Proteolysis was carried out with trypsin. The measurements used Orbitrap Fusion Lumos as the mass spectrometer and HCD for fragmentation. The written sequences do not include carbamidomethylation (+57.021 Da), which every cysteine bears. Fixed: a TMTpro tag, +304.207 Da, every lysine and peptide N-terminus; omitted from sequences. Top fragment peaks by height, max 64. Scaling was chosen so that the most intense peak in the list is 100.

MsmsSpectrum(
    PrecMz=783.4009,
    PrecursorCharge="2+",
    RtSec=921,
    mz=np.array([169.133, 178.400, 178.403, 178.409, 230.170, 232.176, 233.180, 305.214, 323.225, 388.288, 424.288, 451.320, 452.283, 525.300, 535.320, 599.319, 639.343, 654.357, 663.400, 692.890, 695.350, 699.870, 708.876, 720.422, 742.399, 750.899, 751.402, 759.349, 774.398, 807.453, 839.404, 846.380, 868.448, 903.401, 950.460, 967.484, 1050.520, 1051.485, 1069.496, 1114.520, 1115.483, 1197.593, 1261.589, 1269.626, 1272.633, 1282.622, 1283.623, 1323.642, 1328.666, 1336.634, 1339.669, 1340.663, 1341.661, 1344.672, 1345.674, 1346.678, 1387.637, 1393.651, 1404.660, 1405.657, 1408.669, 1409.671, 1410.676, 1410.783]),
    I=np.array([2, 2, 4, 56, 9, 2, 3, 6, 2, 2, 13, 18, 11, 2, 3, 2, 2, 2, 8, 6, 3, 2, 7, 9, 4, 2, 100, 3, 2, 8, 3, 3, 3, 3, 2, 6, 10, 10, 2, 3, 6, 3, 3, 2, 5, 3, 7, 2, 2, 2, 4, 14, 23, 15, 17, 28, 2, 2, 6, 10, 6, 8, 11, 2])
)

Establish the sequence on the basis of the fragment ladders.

The precursor, m/z 783.4009 with charge state 2+, has neutral mass 1564.787 Da.

y ions in order from the C-terminus, measured from water plus a proton (19.018):
y1 451.320: +432.302 = K(+304.21)
y3 663.400: +212.080 = perhaps D + P (order unknown)
y4 720.422: +57.022 = G
y5 807.453: +87.031 = S
y6 967.484: +160.031 = C(+57.02)
y7 1114.520: +147.036 = M(+15.99)
Between the last y ion and the whole peptide (MH+): 451.27 = F with the terminal +304.21

b ladder from the N-terminus, baseline proton = 1.007:
b1 452.283: +451.276 = F with the terminal +304.21
b2 599.319: +147.036 = M(+15.99)
b3 759.349: +160.030 = C(+57.02)
b4 846.380: +87.031 = S
b5 903.401: +57.021 = G
b7 1115.483: +212.082 = perhaps D + P (order unknown)
Subtract the last b ion from the whole peptide (MH+, less water): 432.30 = K(+304.21)

Combined: FM[Oxidation]CSG[212.082]K. These steps give only the mass of each gap.

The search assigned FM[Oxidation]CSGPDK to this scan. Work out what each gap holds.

Gap 212.082 -> PD (212.080)
The peptide's calculated mass is 1564.787 Da.

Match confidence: 99%
Interpreted peaks: [(451.32, "y1"), (663.40, "y3"), (720.42, "y4"), (807.45, "y5"), (967.48, "y6"), (1114.52, "y7"), (452.28, "b1"), (599.32, "b2"), (759.35, "b3"), (846.38, "b4"), (903.40, "b5"), (1115.48, "b7"), (950.46, "y6-NH3"), (1050.52, "y7-CH4SO"), (535.32, "b2-CH4SO"), (695.35, "b3-CH4SO"), (839.40, "b5-CH4SO"), (1051.49, "b7-CH4SO"), (424.29, "a1"), (751.40, "p-CH4SO²⁺"), (774.40, "p-H2O²⁺"), (305.21, "tag ion")]